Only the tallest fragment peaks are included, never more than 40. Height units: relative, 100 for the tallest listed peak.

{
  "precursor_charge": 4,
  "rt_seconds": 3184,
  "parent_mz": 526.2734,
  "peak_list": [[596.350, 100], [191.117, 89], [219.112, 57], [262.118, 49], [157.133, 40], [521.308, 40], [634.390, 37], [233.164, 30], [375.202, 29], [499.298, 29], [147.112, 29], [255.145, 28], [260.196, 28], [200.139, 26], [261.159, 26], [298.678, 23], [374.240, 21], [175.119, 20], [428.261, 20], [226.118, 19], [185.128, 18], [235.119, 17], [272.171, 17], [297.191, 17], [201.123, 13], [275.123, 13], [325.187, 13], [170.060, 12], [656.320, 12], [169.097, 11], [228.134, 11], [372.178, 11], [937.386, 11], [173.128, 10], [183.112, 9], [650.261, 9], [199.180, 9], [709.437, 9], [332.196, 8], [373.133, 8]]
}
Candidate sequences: {"AFLSPHHYDSEAILFNIK": "very likely"}
Molecular formula: C99H144N24O27; Calculated monoisotopic mass: 2101.0633 Da; Intensity explained: 38%; Cleavages seen: 7 of 17; Order not fixed by the main ion series: A1-F2, S4-I13
Annotation: 147.112 is y1, 260.196 is y2, 374.240 is y3, 521.308 is y4, 261.159 is y4²⁺, 634.390 is y5, 219.112 is b2, 332.196 is b3, 191.117 is a2, 372.178 is internal-PHH, 375.202 is internal-LFN

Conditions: The digestion used trypsin. Fragmentation was carried out by HCD.